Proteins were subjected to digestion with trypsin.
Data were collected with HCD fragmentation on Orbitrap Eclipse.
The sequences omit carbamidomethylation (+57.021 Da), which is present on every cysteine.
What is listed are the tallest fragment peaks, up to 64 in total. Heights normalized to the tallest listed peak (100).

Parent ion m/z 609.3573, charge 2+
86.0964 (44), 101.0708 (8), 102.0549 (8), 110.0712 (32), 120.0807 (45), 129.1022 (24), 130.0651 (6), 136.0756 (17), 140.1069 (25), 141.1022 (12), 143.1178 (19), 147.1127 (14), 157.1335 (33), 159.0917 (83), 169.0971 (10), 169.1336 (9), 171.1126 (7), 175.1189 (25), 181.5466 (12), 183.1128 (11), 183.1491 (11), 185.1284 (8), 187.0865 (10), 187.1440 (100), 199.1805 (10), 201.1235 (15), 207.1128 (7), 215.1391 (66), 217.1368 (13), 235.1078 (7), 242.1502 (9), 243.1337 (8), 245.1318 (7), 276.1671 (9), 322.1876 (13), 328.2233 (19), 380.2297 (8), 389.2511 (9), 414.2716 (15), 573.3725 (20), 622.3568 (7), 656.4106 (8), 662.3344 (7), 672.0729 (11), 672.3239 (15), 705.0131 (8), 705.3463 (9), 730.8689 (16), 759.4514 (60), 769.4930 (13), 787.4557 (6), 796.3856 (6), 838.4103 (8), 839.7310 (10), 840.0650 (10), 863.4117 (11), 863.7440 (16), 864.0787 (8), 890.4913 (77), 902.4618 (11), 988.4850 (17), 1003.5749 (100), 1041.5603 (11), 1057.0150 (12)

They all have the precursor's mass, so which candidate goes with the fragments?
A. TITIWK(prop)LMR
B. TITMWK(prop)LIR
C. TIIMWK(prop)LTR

Final answer: C, TIIMWK(prop)LTR. The b and y ions that match come to 3 for A, 3 for B and 10 for C.

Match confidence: good, 90%
Peak annotations:
ion	m/z
a_2	187.1440
y_7	1003.5749
imm W	159.0917
y_6	890.4913
b_2	215.1391
y_5	759.4514
imm L/I	86.0964
y_1	175.1189
y_4	573.3725
b_3	328.2233
IM-CO internal	217.1368
y_2	276.1671
y_3	389.2511
y_5++	380.2297
IM internal	245.1318